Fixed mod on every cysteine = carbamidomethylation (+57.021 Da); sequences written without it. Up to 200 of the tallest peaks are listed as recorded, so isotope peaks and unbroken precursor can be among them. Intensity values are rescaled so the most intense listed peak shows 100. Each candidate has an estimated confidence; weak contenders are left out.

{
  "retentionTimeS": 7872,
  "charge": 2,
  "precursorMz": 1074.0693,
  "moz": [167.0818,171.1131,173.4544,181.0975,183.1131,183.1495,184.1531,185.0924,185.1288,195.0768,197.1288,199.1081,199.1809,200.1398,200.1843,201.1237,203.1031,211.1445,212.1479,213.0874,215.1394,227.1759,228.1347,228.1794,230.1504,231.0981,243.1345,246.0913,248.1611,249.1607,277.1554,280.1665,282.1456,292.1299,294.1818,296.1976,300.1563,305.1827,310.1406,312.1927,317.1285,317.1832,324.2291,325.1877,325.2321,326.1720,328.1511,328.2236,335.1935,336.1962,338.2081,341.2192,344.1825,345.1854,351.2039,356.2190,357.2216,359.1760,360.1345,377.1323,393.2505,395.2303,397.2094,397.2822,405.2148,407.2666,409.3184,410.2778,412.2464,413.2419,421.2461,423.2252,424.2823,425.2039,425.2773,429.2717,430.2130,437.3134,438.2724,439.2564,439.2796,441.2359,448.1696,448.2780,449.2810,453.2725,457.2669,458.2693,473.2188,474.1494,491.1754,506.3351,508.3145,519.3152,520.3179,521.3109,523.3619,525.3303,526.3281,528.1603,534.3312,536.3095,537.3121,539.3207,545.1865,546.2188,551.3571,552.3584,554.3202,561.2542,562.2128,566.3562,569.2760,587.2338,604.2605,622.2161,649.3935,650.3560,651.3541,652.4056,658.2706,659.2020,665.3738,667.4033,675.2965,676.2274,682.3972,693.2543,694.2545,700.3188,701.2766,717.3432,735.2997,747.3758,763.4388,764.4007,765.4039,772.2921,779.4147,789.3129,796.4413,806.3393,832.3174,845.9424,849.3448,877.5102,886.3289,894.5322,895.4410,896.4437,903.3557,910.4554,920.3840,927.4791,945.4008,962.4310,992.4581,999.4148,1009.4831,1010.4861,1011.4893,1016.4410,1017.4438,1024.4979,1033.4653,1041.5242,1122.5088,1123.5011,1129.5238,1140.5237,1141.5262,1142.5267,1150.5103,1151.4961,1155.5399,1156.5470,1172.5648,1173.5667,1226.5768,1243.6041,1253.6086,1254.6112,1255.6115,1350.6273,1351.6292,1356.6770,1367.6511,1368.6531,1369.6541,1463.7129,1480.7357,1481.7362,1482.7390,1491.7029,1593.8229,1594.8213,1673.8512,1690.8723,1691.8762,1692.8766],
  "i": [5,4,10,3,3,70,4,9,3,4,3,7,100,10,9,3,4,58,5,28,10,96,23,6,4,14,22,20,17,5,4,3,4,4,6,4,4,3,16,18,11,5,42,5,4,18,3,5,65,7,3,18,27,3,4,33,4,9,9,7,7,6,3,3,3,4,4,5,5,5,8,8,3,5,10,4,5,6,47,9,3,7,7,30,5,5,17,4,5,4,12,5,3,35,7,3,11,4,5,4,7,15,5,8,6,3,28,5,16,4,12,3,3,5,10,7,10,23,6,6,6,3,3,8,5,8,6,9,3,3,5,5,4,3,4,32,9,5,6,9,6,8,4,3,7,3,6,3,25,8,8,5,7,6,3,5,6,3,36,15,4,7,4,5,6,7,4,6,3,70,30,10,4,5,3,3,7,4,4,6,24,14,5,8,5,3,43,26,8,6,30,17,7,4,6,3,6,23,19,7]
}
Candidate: ILETPILNIMNMNMAISTK, 99%
Mods: none
Calculated monoisotopic mass: 2146.1200 Da
Mass error: +1.9 ppm
Protein match: Nicotinate phosphoribosyltransferase (pncB, D5RBZ8)
Residues: 128-146
Measured neutral mass: 2146.124 Da
Stretches of unproven order: T18-K19
Interpreted peaks:
- 248.1611: y2
- 335.1935: y3
- 448.2780: y4
- 519.3152: y5
- 650.3560: y6
- 764.4007: y7
- 895.4410: y8
- 1009.4831: y9
- 1140.5237: y10
- 1253.6086: y11
- 1367.6511: y12
- 1480.7357: y13
- 1593.8229: y14
- 1690.8723: y15
- 845.9424: y15^2
- 227.1759: b2
- 356.2190: b3
- 457.2669: b4
- 554.3202: b5
- 667.4033: b6
- 894.5322: b8
- 230.1504: y2-H2O
- 317.1832: y3-H2O
- 747.3758: y7-NH3
- 992.4581: y9-NH3
- 1122.5088: y10-H2O
- 1123.5011: y10-NH3
- 1350.6273: y12-NH3
- 1463.7129: y13-NH3
- 1673.8512: y15-NH3
- 338.2081: b3-H2O
- 439.2564: b4-H2O
- 536.3095: b5-H2O
- 649.3935: b6-H2O
- 877.5102: b8-NH3
- 199.1809: a2
- 328.2236: a3
- 429.2717: a4
- 526.3281: a5
- 171.1131: internal TP-CO
- 181.0975: internal TP-H2O
- 183.1131: internal IS-H2O
- 183.1495: internal PI-CO
- 185.1288: internal AI
- 199.1081: internal TP
- 200.1398: internal LN-CO
- 201.1237: internal IS
- 203.1031: internal ET-CO
- 211.1445: internal PI
- 213.0874: internal ET-H2O
- 215.1394: internal LE-CO
- 228.1347: internal LN
- 231.0981: internal ET
- 243.1345: internal LE
- 246.0913: internal MN
- 294.1818: internal TPI-H2O
- 310.1406: internal ETP-H2O
- 312.1927: internal TPI
- 317.1285: internal NMA
- 324.2291: internal PIL
- 326.1720: internal LET-H2O
- 328.1511: internal ETP
- 341.2192: internal ILN
- 344.1825: internal LET
- 359.1760: internal NIM
- 360.1345: internal NMN
- 377.1323: internal MNM
- 425.2773: internal TPIL
- 430.2130: internal NMAI
- 438.2724: internal PILN
- 441.2359: internal LETP
- 448.1696: internal MNMA
- 473.2188: internal NIMN
- 491.1754: internal MNMN
- 551.3571: internal PILNI
- 682.3972: internal PILNIM
- 184.1531: internal PI-CO 13C
- 200.1843: a2 13C
- 212.1479: internal PI 13C
- 228.1794: b2 13C
- 325.2321: internal PIL 13C
- 336.1962: y3 13C
- 345.1854: internal LET 13C
- 357.2216: b3 13C
- 439.2796: internal PILN 13C
- 449.2810: y4 13C
- 458.2693: b4 13C
- 520.3179: y5 13C
- 537.3121: b5-H2O 13C
- 552.3584: internal PILNI 13C
- 651.3541: y6 13C
- 765.4039: y7 13C
- 896.4437: y8 13C
- 1010.4861: y9 13C
- 1011.4893: y9 13C2
- 1141.5262: y10 13C
- 1142.5267: y10 13C2
- 1254.6112: y11 13C
- 1255.6115: y11 13C2
- 1351.6292: y12-NH3 13C
- 1368.6531: y12 13C
- 1369.6541: y12 13C2
- 1481.7362: y13 13C
- 1482.7390: y13 13C2
- 1594.8213: y14 13C
- 1691.8762: y15 13C
- 1692.8766: y15 13C2

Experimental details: Species sampled: Fusobacterium nucleatum subsp. nucleatum ATCC 23726. Recorded for this sample: strain: ATCC 23726; material: cells; genome: NZ_CP028109.1. Proteins were subjected to digestion with trypsin. The instrument was Orbitrap Fusion, and the fragmentation method was HCD.